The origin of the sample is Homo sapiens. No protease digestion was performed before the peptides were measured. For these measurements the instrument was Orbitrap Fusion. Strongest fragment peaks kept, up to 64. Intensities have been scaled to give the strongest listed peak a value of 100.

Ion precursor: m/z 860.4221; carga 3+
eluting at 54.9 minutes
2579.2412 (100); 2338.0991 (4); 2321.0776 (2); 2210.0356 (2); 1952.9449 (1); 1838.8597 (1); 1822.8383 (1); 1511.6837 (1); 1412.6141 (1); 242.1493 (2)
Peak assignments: y13+ = 1412.6141, y14+ +V = 1511.6837, y18+ = 1952.9449, y20+ +EQ = 2210.0356, y21+ +Q = 2338.0991, b2+ +LQ = 242.1493, y17-NH3+ = 1822.8383, y21-NH3+ = 2321.0776, prec+ = 2579.2412
Peptide call: LQQEQLQTVVGTYHGSPDQSHQV, probability 0.60